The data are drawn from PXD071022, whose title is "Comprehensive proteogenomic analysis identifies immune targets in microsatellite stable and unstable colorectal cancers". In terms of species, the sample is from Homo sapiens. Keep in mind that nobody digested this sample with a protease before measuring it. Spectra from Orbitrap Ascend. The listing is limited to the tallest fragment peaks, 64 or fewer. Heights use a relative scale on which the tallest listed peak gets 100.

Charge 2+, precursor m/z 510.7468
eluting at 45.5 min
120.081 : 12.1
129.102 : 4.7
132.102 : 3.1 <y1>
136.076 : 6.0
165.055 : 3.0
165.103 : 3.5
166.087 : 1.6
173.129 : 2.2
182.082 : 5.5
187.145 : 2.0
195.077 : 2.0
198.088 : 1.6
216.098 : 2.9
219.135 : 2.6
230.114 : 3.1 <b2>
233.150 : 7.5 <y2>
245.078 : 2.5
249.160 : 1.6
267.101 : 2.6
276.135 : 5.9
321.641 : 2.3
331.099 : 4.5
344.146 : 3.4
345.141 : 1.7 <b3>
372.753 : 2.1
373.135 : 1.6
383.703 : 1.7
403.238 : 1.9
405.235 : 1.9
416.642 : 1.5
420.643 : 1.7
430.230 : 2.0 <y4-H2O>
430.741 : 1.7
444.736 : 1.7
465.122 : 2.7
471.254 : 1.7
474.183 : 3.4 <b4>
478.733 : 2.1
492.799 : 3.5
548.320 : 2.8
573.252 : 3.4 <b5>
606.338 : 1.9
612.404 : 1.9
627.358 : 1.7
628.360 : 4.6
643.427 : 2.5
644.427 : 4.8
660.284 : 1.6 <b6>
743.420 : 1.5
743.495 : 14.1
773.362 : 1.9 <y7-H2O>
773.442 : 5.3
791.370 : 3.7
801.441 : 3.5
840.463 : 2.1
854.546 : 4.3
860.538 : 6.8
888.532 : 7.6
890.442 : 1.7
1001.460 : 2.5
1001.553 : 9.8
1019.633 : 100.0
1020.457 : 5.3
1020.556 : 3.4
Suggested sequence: TQDEVSQTL 90%
Mods: none; Chemical formula: C41H69N11O19; Calculated mass: 1019.4771 Da; Mass error: +1.9 ppm; Matched intensity: 9%; Bond coverage: 7 of 8; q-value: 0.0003; From protein: Charged multivesicular body protein 7 (CHMP7, Q8WUX9); Protein positions: 357-365; Organism: Homo sapiens; Residues the ladder does not order: T1-Q2